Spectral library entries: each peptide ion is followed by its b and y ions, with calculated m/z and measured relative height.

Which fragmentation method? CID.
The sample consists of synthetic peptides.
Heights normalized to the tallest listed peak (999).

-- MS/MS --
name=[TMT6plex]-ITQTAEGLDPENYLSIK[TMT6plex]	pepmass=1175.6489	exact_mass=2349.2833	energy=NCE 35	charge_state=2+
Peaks
343.254 (20) = b1
376.276 (90) = y1
444.302 (30) = b2
489.360 (40) = y2
572.361 (70) = b3
576.392 (110) = y3
673.408 (80) = b4
689.476 (50) = y4
744.445 (100) = b5
852.539 (50) = y5
873.488 (220) = b6
930.509 (110) = b7
966.582 (120) = y6
1043.593 (200) = b8
1095.625 (20) = y7
1158.620 (829) = b9
1192.677 (999) = y8
1307.704 (130) = y9
1384.716 (50) = b11
1420.788 (20) = y10
1477.810 (150) = y11
1498.759 (20) = b12
1606.853 (50) = y12
1661.822 (30) = b13
1677.890 (40) = y13
1774.906 (50) = b14
1778.937 (20) = y14
1861.938 (20) = b15
1975.022 (20) = b16

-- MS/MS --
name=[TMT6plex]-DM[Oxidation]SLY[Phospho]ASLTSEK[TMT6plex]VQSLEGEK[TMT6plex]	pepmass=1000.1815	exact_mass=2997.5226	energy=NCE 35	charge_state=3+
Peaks
345.197 (420) = b1
346.195 (40) = y4++
376.276 (519) = y1
402.737 (30) = y5++
446.253 (30) = y6++
492.233 (180) = b2
505.318 (60) = y2
510.282 (40) = y7++
559.816 (70) = y8++
562.340 (759) = y3
579.265 (130) = b3
691.382 (509) = y4
692.349 (230) = b4
738.445 (619) = y9++
802.967 (220) = y10++
804.466 (400) = y5
846.483 (659) = y11++
891.498 (559) = y6
897.006 (729) = y12++
935.378 (999) = b5
940.959 (509) = b12++
953.549 (490) = y13++
990.494 (729) = b13++
1006.415 (80) = b6
1019.557 (420) = y7
1032.583 (300) = y15++
1054.523 (330) = b14++
1093.447 (70) = b7
1098.039 (100) = b15++
1118.625 (310) = y8
1154.581 (320) = b16++
1206.531 (50) = b8
1210.640 (490) = y17++
1219.102 (410) = b17++
1247.613 (140) = b18++
1254.156 (460) = y18++
1307.579 (70) = b9
1312.134 (200) = b19++
1327.674 (589) = y19++
1394.611 (60) = b10
1475.883 (70) = y9
1523.654 (70) = b11
1604.926 (20) = y10
1691.958 (60) = y11
1793.006 (20) = y12

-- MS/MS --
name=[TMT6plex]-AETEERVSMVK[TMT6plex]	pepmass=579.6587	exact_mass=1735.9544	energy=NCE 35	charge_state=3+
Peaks
301.207 (20) = b1
376.276 (120) = y1
430.250 (80) = b2
473.246 (150) = b6++
474.797 (170) = y6++
475.344 (190) = y2
522.780 (10) = b7++
531.298 (70) = b3
539.318 (999) = y7++
566.296 (40) = b8++
603.839 (10) = y8++
606.385 (60) = y3
631.816 (80) = b9++
654.363 (140) = y9++
660.340 (410) = b4
681.350 (60) = b10++
693.417 (140) = y4
718.884 (70) = y10++
789.383 (230) = b5
792.485 (360) = y5

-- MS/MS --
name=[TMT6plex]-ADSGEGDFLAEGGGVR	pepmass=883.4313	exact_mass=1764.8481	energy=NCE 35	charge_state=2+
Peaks
301.207 (70) = b1
388.230 (10) = y4
416.234 (430) = b2
445.252 (300) = y5
503.266 (60) = b3
560.288 (60) = b4
574.294 (40) = y6
645.331 (90) = y7
689.330 (240) = b5
746.352 (60) = b6
758.416 (70) = y8
861.379 (649) = b7
905.484 (999) = y9
1008.447 (180) = b8
1020.511 (40) = y10
1077.532 (320) = y11
1121.531 (190) = b9
1192.568 (160) = b10
1206.575 (40) = y12
1263.596 (110) = y13
1321.611 (270) = b11
1350.628 (559) = y14
1378.632 (30) = b12
1435.654 (30) = b13
1465.655 (120) = y15
1492.675 (40) = b14
1591.744 (70) = b15

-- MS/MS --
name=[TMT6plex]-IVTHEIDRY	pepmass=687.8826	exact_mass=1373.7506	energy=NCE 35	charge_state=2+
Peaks
338.182 (460) = y2
340.718 (80) = b4++
343.254 (270) = b1
348.172 (20) = y5++
405.240 (130) = b5++
416.701 (20) = y6++
442.323 (190) = b2
453.209 (50) = y3
461.782 (90) = b6++
467.225 (20) = y7++
516.759 (60) = y8++
519.295 (140) = b7++
543.370 (150) = b3
566.293 (320) = y4
597.346 (999) = b8++
680.429 (90) = b4
695.336 (50) = y5
809.472 (330) = b5
832.395 (140) = y6
922.556 (90) = b6
933.442 (230) = y7
1032.511 (410) = y8
1037.583 (609) = b7